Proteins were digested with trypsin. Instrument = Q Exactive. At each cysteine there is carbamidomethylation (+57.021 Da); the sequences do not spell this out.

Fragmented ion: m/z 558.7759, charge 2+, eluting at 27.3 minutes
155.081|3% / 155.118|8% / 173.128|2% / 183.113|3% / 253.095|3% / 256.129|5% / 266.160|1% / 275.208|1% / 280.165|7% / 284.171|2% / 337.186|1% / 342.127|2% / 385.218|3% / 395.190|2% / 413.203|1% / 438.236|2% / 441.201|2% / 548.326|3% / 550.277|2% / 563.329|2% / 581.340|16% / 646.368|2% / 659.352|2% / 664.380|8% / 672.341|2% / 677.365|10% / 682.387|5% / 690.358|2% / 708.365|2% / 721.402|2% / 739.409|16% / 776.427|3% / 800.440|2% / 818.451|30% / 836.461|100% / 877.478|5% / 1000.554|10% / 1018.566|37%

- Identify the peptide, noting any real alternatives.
  S(+79.97)LPGTPVTHK
Confidence: almost certain, 99%

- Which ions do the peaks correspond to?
  155.081 = internal PG, 183.113 = b2-H3PO4, 253.095 = a2, 256.129 = internal PGT, 266.160 = y2-H2O, 280.165 = b3-H3PO4, 284.171 = y2, 337.186 = b4-H3PO4, 385.218 = y3, 438.236 = b5-H3PO4, 563.329 = y5-H2O, 581.340 = y5, 664.380 = y6-H2O, 682.387 = y6, 721.402 = y7-H2O, 739.409 = y7, 818.451 = y8-H2O, 836.461 = y8

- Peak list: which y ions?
  y2, y3, y5, y6, y7 and y8.

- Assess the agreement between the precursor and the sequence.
  By calculation the m/z is 558.7761, which means an error of -0.3 ppm.

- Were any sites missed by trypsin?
  None present.

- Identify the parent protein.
  AMP deaminase (LOC113064660, A0A6P6M3U3, Carassius auratus), residues 45 to 54 (shared; other genes: 2).